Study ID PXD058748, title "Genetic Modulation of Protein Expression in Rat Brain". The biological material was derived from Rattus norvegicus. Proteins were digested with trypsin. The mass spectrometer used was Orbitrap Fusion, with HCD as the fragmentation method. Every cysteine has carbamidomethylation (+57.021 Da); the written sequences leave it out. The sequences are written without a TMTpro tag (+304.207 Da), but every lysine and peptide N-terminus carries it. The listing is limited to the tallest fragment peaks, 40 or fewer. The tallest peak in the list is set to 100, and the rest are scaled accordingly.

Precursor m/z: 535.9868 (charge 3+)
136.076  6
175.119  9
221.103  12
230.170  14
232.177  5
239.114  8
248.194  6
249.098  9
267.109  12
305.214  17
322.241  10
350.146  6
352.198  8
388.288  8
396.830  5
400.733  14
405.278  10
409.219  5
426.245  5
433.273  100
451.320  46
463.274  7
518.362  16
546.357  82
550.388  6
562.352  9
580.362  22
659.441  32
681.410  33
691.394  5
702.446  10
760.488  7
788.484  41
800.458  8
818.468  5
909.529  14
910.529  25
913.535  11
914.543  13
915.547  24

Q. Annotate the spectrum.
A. y1 (451.32); y2 (580.36); y3 (681.41); y4 (818.47); b1 (433.27); b2 (546.36); b3 (659.44); b4 (788.48); b5++ (463.27); y2-H2O (562.35); y4-H2O (800.46); y4-H2O++ (400.73); a1 (405.28); a2 (518.36); a4 (760.49); int. HT-H2O (221.10); int. HT (239.11); int. EH-H2O (249.10); int. EH (267.11); intact tag (305.21)

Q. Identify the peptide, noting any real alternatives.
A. QIIEHTEK
Match probability: 99%

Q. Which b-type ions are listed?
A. b1, b2, b3, b4 and b5.

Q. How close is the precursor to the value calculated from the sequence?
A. Taking 535.9867 as the calculated m/z, the error equals +0.2 ppm.